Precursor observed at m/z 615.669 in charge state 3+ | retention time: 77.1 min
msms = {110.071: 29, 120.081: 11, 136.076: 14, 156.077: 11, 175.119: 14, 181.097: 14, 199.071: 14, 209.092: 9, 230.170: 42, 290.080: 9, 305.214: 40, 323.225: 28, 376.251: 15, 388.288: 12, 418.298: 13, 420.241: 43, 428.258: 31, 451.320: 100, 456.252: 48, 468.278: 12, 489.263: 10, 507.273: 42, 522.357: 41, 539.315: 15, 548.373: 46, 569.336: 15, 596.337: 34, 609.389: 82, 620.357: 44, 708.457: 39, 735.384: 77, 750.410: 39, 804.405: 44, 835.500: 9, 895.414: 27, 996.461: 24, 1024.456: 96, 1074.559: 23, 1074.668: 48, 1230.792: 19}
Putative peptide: (+304.21)-N(+0.98)SLDC(+57.02)EIVSAK(+304.21) - near certain, 99%
Modifications: a TMTpro tag on the N-terminus, deamidation on N1, carbamidomethylation on C5 and a TMTpro tag on K11
Share of listed intensity explained: 53%
Bond coverage: 10 of 10
From protein: Adenylyl cyclase-associated protein 1 (Cap1, P40124)
Location: 422-432
Species: Mus musculus
Measured neutral mass: 1843.985 Da
Assigned peaks: {"451.32": "y1", "522.36": "y2", "609.39": "y3", "708.46": "y4", "420.24": "b1", "507.27": "b2", "620.36": "b3", "735.38": "b4", "895.41": "b5", "1024.46": "b6", "489.26": "b2-18", "996.46": "a6", "290.08": "internal C(+57.02)E", "305.21": "tag ion"}

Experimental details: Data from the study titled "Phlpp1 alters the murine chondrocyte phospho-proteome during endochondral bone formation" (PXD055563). Species of origin: Mus musculus. Sample conditions: material: chondrocytes; extract: total protein (unenriched); fraction: 07. The proteins had been digested by trypsin. The peptides were measured on Orbitrap Fusion Lumos.